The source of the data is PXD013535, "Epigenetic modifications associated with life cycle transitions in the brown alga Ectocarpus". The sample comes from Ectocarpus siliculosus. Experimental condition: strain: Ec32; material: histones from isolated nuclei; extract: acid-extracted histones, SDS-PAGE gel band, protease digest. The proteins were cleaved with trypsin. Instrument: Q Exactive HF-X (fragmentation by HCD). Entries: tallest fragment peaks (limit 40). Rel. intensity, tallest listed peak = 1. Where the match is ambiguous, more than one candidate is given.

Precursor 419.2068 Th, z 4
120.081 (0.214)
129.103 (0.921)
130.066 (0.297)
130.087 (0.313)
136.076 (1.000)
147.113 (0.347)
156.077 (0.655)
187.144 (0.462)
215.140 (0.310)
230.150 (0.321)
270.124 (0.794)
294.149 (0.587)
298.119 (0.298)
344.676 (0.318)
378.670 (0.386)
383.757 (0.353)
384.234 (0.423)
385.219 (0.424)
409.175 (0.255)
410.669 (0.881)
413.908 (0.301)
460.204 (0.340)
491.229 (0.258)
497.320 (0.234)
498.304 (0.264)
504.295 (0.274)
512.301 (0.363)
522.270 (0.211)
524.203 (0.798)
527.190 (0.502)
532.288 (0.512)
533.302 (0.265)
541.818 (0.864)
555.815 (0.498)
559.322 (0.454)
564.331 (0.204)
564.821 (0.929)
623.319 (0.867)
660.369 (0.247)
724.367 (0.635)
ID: IRDFYNAHHVGAHH
Posterior probability: 0.60
Precursor neutral mass: 1672.798 Da
Fragment matches:
- F immonium, 120.081
- Y immonium, 136.076
- y1, 156.077
- b3, 385.219
- a4, 504.295
- b4, 532.288